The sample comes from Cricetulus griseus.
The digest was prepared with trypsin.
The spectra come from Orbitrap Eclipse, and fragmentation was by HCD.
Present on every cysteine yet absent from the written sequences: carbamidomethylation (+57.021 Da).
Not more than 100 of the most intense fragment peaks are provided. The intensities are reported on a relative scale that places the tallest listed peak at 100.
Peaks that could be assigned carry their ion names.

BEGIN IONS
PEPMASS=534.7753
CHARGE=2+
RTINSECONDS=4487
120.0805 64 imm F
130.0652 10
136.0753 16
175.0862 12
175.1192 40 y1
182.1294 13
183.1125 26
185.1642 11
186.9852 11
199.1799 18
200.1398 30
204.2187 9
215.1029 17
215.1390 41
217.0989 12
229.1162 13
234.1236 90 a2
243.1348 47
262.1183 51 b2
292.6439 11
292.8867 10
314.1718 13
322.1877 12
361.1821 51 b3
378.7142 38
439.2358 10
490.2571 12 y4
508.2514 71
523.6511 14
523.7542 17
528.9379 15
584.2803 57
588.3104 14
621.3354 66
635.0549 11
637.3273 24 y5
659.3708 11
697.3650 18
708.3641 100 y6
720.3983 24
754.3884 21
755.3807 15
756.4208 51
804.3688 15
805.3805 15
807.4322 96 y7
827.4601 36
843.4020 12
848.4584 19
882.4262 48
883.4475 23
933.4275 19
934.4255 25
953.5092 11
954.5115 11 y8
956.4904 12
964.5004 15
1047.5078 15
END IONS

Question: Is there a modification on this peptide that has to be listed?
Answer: Nope.

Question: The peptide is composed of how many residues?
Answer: It contains 9 residues.

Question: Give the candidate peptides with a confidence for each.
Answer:
#1 NFVAFEVSR (secure)
Probable co-eluting peptide: RPSENLGQVLFGER, charge 3, m/z 534.61; its peaks: y4 508.2514, b5 584.2803, y5 621.3354, y6 720.3983, y7 848.4584